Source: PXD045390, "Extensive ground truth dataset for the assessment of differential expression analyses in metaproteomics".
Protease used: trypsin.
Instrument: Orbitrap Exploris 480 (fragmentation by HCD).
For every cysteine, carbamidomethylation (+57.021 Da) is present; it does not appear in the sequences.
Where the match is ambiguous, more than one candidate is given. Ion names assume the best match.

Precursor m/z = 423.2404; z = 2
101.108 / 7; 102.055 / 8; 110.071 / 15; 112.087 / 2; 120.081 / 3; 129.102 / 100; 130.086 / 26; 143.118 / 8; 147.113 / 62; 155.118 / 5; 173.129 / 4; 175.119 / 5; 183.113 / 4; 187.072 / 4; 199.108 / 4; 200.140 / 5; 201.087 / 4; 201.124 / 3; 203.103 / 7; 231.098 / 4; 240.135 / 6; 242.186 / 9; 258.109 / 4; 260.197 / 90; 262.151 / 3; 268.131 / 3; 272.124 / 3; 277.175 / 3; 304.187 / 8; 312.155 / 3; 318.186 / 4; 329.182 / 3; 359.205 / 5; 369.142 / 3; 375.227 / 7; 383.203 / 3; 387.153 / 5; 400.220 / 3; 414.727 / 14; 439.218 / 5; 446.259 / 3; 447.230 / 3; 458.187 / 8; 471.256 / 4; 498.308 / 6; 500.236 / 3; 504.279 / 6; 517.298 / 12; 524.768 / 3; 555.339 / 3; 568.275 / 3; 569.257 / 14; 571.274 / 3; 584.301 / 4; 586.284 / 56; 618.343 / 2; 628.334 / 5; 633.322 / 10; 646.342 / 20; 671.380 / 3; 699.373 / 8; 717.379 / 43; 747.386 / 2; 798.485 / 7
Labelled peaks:
a1: 101.108
imm. E: 102.055
y1-H2O: 129.102
y1-NH3: 130.086
y1: 147.113
b2-NH3: 183.113
internal AD: 187.072
b2: 200.140
internal AE: 201.087
y2-H2O: 242.186
internal AAD: 258.109
y2: 260.197
internal AEA: 272.124
b3-NH3: 312.155
b3: 329.182
y3: 375.227
internal EAAD: 387.153
b4: 400.220
parent-NH3²⁺: 414.727
y4: 446.259
b5: 471.256
y5: 517.298
b6-H2O: 568.275
b6-NH3: 569.257
b6: 586.284
y6-H2O: 628.334
y6: 646.342
b7: 699.373
y7: 717.379
Plausible peptides:
1) KAEAADIK (confidence 99%)
Elemental formula: C36H64N10O13; Calculated mass: 844.4654 Da; Explained intensity: 76%; Observed mass: 844.466 Da; Specificity: one end was not made by the enzyme; Order taken from the database: none